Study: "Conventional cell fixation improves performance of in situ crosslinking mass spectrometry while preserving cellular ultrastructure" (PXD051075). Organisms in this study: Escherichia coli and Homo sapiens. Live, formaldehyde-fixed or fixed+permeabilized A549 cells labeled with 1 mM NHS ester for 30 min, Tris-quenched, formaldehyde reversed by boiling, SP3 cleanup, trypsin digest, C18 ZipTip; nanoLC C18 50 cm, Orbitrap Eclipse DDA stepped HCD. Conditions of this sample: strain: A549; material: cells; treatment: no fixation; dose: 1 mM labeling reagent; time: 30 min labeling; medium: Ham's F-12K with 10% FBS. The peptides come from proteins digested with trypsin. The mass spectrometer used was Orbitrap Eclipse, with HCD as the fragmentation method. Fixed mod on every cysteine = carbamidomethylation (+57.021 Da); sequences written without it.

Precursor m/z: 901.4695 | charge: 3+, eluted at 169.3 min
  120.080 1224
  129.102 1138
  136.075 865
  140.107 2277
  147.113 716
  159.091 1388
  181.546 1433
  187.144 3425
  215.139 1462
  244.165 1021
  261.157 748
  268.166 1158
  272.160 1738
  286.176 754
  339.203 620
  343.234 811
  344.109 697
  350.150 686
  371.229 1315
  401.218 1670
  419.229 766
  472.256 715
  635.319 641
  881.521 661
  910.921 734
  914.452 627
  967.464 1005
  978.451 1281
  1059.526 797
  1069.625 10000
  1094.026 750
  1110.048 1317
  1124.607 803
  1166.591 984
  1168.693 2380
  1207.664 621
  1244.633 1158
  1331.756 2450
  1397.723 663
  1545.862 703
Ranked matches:
1. TIGVITK(prop)LDLMDEGTDARDVLENK - 40%
Peak assignments: y1 147.113, y2 261.157, y16++ 910.921, y17++ 967.464, y19++ 1110.048, y20++ 1166.591, y22++ 1244.633, b2 215.139, b3 272.160, b4 371.229, y1-H2O 129.102, a2 187.144, a3 244.165, a4 343.234